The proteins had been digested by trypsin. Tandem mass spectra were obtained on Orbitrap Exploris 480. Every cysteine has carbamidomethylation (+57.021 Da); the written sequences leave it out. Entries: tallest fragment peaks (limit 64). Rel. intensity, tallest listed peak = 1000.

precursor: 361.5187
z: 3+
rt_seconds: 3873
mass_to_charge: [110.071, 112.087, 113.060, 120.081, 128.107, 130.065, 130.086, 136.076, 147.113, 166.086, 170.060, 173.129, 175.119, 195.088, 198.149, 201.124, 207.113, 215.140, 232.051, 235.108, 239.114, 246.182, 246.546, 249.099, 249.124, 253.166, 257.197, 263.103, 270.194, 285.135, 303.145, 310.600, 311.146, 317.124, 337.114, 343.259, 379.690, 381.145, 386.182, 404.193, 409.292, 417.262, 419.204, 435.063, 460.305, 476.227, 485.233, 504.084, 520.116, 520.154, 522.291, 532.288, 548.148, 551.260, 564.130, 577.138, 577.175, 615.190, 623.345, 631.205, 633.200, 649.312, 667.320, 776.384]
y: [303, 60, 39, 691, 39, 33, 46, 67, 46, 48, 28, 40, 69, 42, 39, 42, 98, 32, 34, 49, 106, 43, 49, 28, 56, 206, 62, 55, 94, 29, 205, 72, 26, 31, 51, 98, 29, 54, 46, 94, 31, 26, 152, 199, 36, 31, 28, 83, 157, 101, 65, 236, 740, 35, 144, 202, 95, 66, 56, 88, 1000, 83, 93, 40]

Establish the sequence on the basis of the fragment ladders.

For the precursor at m/z 361.5187 in charge state 3+, the neutral mass is 1081.534 Da.

y ladder, starting at 19.018 for water plus a proton, read from the C-terminus:
y1 166.086: +147.068 = F
y2 303.145: +137.059 = H
y3 404.193: +101.048 = T
y4 551.260: +147.067 = F
End of the y ladder to MH+: 531.28 = residues not identified by this step

Starting from a proton (1.007), the b series reads from the N-terminus:
b2 270.194: +269.187 = maybe L/I + R; order not shown
b3 417.262: +147.068 = F
b4 532.288: +115.026 = D

That gives [269.187]FDFTHF; these steps do not settle the rest.

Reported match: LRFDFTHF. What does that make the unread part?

The gap of 269.187 is LR, calculated 269.185.
Its calculated mass is 1081.535 Da, and the precursor gives 1081.534.

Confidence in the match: secure, 99%
Annotation:
ion	m/z
y_1	166.086
y_2	303.145
y_3	404.193
y_4	551.260
y_7++	485.233
b_2	270.194
b_3	417.262
b_4	532.288
y_2-H2O	285.135
y_3-H2O	386.182
y_7-H2O++	476.227
b_2-NH3	253.166
RFD internal	419.204
imm. H	110.071
imm. R-NH3	112.087
imm. F	120.081